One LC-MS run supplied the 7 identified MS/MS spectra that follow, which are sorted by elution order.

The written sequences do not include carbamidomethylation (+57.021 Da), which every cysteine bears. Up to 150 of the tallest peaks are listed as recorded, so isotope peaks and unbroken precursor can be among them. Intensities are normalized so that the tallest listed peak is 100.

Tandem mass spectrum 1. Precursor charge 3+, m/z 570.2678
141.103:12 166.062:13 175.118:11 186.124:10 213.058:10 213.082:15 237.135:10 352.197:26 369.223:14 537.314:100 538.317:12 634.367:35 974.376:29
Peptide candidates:
- GGEGRDEASDTPPAPPR (high, 90%)
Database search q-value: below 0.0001
Assignments: 175.12 is y1 | 352.20 is y3-NH3 | 369.22 is y3 | 537.31 is y5 | 538.32 is y5 iso1 | 634.37 is y6 | 974.38 is b10

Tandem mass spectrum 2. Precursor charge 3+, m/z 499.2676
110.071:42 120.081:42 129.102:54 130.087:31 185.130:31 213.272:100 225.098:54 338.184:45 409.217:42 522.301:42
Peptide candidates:
- SHLALVGTANAQGEK (high, 90%)
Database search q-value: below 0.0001
Assignments: 110.07 is imm H | 129.10 is y1-H2O | 130.09 is y1-NH3 | 185.13 is LA internal | 225.10 is b2 | 338.18 is b3 | 409.22 is b4 | 522.30 is b5

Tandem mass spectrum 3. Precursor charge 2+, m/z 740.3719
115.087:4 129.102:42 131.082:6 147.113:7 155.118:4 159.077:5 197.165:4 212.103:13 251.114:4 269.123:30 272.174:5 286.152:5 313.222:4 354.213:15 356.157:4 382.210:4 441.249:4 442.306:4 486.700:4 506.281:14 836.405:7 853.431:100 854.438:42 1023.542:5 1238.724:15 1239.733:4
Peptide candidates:
- SASPNGIPSYPHPR (high, 90%)
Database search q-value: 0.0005
Assignments: 131.08 is a2 | 159.08 is b2 | 212.10 is PN internal | 269.12 is PNG internal | 272.17 is y2 | 356.16 is SPNG internal | 382.21 is PNGI internal | 506.28 is y4 | 836.41 is y7-NH3 | 853.43 is y7 | 854.44 is y7 iso1 | 1023.54 is y9

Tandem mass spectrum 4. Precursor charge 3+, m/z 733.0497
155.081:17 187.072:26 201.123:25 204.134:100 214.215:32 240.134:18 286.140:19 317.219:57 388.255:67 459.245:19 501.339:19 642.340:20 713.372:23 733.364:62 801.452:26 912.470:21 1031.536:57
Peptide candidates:
- VEKGEVIADGPATENGELALGK (high, 90%)
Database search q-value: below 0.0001
Assignments: 155.08 is GP internal | 187.07 is GE internal | 201.12 is a2 | 204.13 is y2 | 286.14 is GEV internal | 317.22 is y3 | 388.26 is y4 | 501.34 is y5 | 642.34 is b6 | 801.45 is y8 | 912.47 is y9-H2O | 1031.54 is y10

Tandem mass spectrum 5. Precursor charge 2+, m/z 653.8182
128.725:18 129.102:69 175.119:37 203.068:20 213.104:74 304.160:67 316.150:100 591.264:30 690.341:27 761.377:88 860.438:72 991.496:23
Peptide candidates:
- SDLMVAVSAEER (very high, 99%)
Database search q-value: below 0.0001
Assignments: 175.12 is y1 | 203.07 is b2 | 304.16 is y2 | 316.15 is b3 | 591.26 is y5 | 690.34 is y6 | 761.38 is y7 | 860.44 is y8 | 991.50 is y9

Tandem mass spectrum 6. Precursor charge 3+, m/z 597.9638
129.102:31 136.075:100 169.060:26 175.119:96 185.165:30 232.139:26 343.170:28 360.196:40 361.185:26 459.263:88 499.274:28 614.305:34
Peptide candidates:
- RGWVDGQEEYLVANR (high, 90%)
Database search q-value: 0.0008
Assignments: 136.08 is imm Y | 175.12 is y1 | 343.17 is y3-NH3 | 360.20 is y3 | 459.26 is y4 | 499.27 is b4 | 614.31 is b5

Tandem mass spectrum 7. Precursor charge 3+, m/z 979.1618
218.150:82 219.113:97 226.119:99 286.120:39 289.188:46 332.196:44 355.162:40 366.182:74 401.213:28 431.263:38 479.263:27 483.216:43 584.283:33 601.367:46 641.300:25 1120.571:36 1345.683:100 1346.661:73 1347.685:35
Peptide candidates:
- FAFLASLEPGMLGQGAPQEQFDGIAAAAK (high, 90%)
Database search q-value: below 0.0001
Assignments: 218.15 is y2 | 219.11 is b2 | 226.12 is PQ internal | 286.12 is PGM internal | 289.19 is y3 | 332.20 is AFL internal | 355.16 is PQE internal | 366.18 is b3 | 431.26 is y5 | 479.26 is b4 | 584.28 is PGMLGQ internal | 601.37 is y7 | 1120.57 is y11 | 1345.68 is y13

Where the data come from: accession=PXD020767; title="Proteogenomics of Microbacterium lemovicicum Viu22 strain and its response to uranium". Organism(s): Microbacterium sp. LEw-1055. Peptides were generated by digestion with trypsin. The instrument was Q Exactive HF.